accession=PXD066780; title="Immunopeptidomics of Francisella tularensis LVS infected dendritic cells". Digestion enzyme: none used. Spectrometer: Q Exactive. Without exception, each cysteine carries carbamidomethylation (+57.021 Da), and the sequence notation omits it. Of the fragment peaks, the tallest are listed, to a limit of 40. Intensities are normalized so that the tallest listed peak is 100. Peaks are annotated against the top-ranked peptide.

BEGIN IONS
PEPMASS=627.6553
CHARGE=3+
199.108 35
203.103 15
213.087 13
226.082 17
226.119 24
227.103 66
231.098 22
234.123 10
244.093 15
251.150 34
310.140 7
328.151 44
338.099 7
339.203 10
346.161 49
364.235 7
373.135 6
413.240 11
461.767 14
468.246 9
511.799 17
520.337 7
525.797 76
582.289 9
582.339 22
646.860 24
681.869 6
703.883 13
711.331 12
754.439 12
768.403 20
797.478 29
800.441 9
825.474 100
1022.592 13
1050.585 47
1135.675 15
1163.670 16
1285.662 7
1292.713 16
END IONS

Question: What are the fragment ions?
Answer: {"346.161": "y3+", "251.150": "b2+", "364.235": "b3+", "520.337": "b4+", "754.439": "b6+", "825.474": "b7+", "413.240": "b7++", "461.767": "b8++", "1050.585": "b9+", "525.797": "b9++", "1163.670": "b10+", "582.339": "b10++", "1292.713": "b11+", "646.860": "b11++", "703.883": "b12++", "768.403": "b13++", "231.098": "y2-H2O+", "328.151": "y3-H2O+", "797.478": "a7+", "1022.592": "a9+", "1135.675": "a10+", "199.108": "internal-EP-CO", "226.082": "internal-EN-H2O", "226.119": "internal-PQ", "227.103": "internal-EP", "244.093": "internal-EN", "339.203": "internal-PQI", "373.135": "internal-ENE", "468.246": "internal-PQIE", "582.289": "internal-PQIEN", "711.331": "internal-PQIENE"}

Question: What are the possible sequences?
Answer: LHLRFSAPQIENEPET - near certain

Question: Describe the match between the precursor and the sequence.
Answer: The m/z calculates to 627.6549, so the error is +0.7 ppm.

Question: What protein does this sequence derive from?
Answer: Interleukin-10 receptor subunit beta (Il10rb, Q61190, Mus musculus), residues 127 to 142; the same sequence is also encoded elsewhere (other genes: 1).